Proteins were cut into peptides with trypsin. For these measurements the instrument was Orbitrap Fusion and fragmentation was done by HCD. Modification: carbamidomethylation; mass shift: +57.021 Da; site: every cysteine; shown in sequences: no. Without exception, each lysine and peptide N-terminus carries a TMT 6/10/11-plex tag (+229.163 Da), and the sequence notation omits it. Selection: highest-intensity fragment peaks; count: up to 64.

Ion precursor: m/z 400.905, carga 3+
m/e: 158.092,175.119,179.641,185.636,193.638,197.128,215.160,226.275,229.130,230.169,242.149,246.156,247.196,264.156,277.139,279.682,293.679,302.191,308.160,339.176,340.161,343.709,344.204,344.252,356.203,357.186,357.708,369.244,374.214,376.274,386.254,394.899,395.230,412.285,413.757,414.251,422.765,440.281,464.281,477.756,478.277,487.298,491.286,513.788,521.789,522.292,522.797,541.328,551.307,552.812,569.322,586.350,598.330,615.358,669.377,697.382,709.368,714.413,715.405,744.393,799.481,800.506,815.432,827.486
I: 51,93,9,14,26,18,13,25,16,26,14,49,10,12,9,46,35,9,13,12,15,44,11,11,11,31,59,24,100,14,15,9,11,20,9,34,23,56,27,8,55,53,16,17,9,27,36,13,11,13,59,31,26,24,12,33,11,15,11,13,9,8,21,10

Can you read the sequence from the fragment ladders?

Converting the precursor at m/z 400.905 (3+) to neutral mass gives 1199.693 Da.

y ions in order from the C-terminus, measured from water plus a proton (19.018):
y1 175.119: +156.101 = R
y2 246.156: +71.037 = A
y3 374.214: +128.058 = Q
y4 487.298: +113.084 = L/I
y5 615.358: +128.060 = Q
y6 744.393: +129.035 = E
y7 815.432: +71.039 = A
Gap between the last y ion and the whole peptide (MH+): 385.27 = R with the terminal +229.16

b series, read from the N-terminus, beginning at a proton (1.007):
b? 586.350: +585.343 = residues not identified by this step
b? 714.413: +128.063 = Q
b? 827.486: +113.073 = L/I
Whole peptide (MH+, less water) minus the last b ion: 355.20 = residues not identified by this step

The sequence assigned to this spectrum is RAEQIQAR, and its computed mass is 1199.694 Da. The ladders do not distinguish L from I.

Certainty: 99%
Ions assigned:
m/z 175.12: y1
m/z 246.16: y2
m/z 374.21: y3
m/z 487.30: y4
m/z 615.36: y5
m/z 744.39: y6
m/z 815.43: y7
m/z 193.64: b1++
m/z 586.35: b3
m/z 293.68: b3++
m/z 714.41: b4
m/z 357.71: b4++
m/z 827.49: b5
m/z 414.25: b5++
m/z 478.28: b6++
m/z 513.79: b7++
m/z 158.09: y1-NH3
m/z 229.13: y2-NH3
m/z 356.20: y3-H2O
m/z 357.19: y3-NH3
m/z 598.33: y5-NH3
m/z 440.28: b2-NH3
m/z 569.32: b3-NH3
m/z 697.38: b4-NH3
m/z 394.90: precursor-H2O+++
m/z 395.23: precursor-NH3+++
m/z 242.15: internal QI
m/z 230.17: intact tag